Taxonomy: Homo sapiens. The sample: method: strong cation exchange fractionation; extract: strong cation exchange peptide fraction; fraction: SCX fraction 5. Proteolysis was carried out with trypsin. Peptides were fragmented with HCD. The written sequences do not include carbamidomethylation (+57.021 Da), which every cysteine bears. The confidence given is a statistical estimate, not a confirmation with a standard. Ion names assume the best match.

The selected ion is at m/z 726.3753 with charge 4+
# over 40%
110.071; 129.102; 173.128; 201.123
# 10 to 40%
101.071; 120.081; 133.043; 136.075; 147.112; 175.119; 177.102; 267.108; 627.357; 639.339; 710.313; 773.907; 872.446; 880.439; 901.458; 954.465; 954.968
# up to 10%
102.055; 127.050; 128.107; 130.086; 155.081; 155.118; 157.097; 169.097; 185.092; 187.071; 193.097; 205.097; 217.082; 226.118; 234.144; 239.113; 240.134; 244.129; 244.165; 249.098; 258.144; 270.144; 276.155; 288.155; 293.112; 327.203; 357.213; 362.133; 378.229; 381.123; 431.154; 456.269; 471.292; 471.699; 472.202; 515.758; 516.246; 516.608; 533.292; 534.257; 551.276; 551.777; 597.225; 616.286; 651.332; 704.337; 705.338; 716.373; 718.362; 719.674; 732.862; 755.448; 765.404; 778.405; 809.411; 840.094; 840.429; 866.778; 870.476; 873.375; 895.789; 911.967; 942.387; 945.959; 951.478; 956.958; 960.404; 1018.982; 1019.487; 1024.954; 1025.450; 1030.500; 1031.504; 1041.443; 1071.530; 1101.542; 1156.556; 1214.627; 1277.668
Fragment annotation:
y1 +K 147.112
y2 +S 234.144
y5 +PTT 533.292
y8 +PYS 880.439
y9 +A 951.478
y12 +PTK 1277.668
y12++ 639.339
y15++ +PAT 773.907
y25+++ 840.094
y26+++ +P 872.446
y27+++ +S 901.458
b2 +TV 201.123
b3 +S 288.155
y1-H2O 129.102
y1-NH3 130.086
y5-H2O++ 258.144
y14-H2O++ 716.373
b3-H2O 270.144
b15-H2O++ 718.362
a2 173.128
internal-APA 240.134
internal-PTK 327.203
Imm-Y 136.075
y25+++ isotope 840.429
Leading candidate: TVSPSTIRDGPSSAPATPTKAPYSPTTSK
Certainty: 85%
Other possibilities: another sequence or form (15%)
PTMs: none
Elemental formula: C125H204N34O45
Calculated mass: 2901.4720 Da
Matched intensity: 46%
Bond coverage: 10 of 28
Species: Homo sapiens
Neutral mass: 2901.472 Da
Residues whose order the peaks leave open: T1-V2, S5-A14, P15-T17, P18-K20, P22-S24, P25-T27